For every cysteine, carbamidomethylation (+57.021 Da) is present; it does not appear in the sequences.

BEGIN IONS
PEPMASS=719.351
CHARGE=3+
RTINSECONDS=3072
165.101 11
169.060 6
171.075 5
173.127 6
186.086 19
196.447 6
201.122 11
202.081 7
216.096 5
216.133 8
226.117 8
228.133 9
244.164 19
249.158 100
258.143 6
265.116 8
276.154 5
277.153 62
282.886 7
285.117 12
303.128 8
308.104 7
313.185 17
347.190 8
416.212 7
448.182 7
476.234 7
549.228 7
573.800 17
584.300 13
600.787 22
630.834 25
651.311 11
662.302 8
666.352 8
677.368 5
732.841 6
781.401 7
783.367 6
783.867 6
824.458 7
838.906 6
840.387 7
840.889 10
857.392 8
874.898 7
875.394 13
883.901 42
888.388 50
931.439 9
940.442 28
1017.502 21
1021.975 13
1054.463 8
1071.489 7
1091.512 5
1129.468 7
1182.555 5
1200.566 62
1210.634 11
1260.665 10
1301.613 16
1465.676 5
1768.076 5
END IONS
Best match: IYISNTYTPSKPEGEEAEK (confident, 99%)
PTMs: none | Explained intensity: 67% | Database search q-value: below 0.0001 | Residues the ladder does not order: P9-K11, P12-E15, E18-K19
Explained peaks:
249.158,a2+
277.153,b2+
1200.566,y11+
888.388,y8+
883.901,y16++
940.442,y17++
600.787,y11++
313.185,int. PSK
1301.613,y12+
875.394,y16-NH3++
1021.975,y18++
285.117,int. SNT-H2O
651.311,y12++
201.122,int. IS
840.889,y15++ isotope
931.439,y17-H2O++
303.128,int. SNT
347.190,y3+
216.133,int. SK
265.116,int. TY
476.234,y4+
202.081,int. SN
416.212,int. ISNT
840.387,y15++
874.898,y16-H2O++
173.127,int. IS-CO
783.867,y14++ isotope
258.143,y2-H2O+
732.841,y13++
783.367,y14++
276.154,y2+
1182.555,y11-H2O+
216.096,int. NT
Probable co-eluting peptide: GQIEDKADVDMDTEAPQVSHKPGGEPK/4 at m/z 720.35, with b2+ 186.086, y2+ 244.164, y6+ 584.300, b8+ 857.392, b10+ 1071.489, y12+ 1260.665

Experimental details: The sample material stems from Sparus aurata. The sample: material: skin mucus; treatment: hypoxia. Protease: trypsin. Spectra from Q Exactive.